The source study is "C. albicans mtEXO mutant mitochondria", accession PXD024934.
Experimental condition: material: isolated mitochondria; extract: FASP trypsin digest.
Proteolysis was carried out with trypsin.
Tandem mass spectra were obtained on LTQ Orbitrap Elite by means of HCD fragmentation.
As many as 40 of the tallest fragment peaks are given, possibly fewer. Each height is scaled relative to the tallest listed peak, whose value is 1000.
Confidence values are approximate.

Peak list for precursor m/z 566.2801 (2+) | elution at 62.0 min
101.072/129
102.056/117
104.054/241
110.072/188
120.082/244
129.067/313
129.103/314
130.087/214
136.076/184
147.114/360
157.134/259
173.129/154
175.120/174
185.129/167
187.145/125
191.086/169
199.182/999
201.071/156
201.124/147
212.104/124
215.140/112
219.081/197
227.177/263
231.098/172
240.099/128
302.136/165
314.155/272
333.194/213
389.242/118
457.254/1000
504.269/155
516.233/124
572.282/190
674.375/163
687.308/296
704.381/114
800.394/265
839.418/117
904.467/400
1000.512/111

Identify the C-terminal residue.
Arginine, symbol R.

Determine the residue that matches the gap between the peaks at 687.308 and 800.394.
Subtraction gives 113.086, which matches the residue mass of leucine or isoleucine (L/I) (113.084).

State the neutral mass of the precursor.
Take the m/z, subtract 1.00728, multiply what remains by 2, and you get 1130.546 Da.

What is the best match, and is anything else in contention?
MSLLDDPNAR
Certainty: 0.99

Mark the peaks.
175.12 [y1] | 457.25 [y4] | 572.28 [y5] | 687.31 [y6] | 800.39 [y7] | 1000.51 [y9] | 219.08 [b2] | 201.07 [b2-H2O] | 314.16 [b3-H2O] | 191.09 [a2] | 104.05 [imm(M)]

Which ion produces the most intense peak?
Identity of m/z 457.254: y4 - the last 4 residues (PNAR), charge 1+.

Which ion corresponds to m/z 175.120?
The peak at m/z 175.120 is y1: the last residue (R), charge 1+.